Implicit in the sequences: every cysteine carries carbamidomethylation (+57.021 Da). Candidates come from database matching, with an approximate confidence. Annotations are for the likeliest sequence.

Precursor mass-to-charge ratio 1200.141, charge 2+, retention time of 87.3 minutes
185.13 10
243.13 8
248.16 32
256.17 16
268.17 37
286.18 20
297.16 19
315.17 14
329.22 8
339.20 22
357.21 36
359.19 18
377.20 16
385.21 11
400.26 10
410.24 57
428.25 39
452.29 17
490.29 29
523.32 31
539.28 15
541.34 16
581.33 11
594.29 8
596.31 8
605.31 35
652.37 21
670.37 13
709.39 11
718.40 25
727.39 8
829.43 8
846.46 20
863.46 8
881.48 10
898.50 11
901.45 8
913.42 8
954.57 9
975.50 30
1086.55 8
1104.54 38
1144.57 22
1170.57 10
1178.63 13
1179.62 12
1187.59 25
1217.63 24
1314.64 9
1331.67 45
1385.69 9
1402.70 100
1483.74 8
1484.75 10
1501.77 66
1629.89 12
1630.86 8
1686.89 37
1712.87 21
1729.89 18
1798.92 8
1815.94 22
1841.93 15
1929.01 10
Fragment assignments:
mz,ion
248.16,y2 +TK
377.20,y3 +E
490.29,y4 +L
605.31,y5 +D
718.40,y6 +L
846.46,y7 +Q
975.50,y8 +E
1104.54,y9 +E
1217.63,y10 +L
1331.67,y11 +N
1402.70,y12 +A
1501.77,y13 +V
1729.89,y15 +GK(carb)
286.18,b3 +ATI
357.21,b4 +A
428.25,b5 +A
541.34,b6 +L
670.37,b7 +E
727.39,b8 +G
898.50,b9 +K(carb)
359.19,y3-H2O
829.43,y7-NH3
1314.64,y11-NH3
1385.69,y12-NH3
1484.75,y13-NH3
1712.87,y15-NH3
268.17,b3-H2O
339.20,b4-H2O
410.24,b5-H2O
523.32,b6-H2O
652.37,b7-H2O
709.39,b8-H2O
881.48,b9-NH3
329.22,a4
400.26,a5
185.13,internal IA
243.13,internal LE
256.17,internal IAA
385.21,internal AALE
Proposed sequence: ATIAALEGK(carb)VANLEEQLDLETK [highly likely]
Chemical formula: C103H175N27O38
Explained intensity: 74%
Source protein: Myosin motor domain-containing protein (DPMN_026642, A0A9D4RDQ0)
Residues: 1707-1728
Measured neutral mass: 2398.267 Da
Order not fixed by the main ion series: A1-I3, T21-K22

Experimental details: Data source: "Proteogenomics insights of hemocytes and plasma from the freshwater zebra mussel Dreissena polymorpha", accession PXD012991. The origin of the sample is Dreissena polymorpha. Protease for the digest: trypsin. The instrument in this experiment was Q Exactive.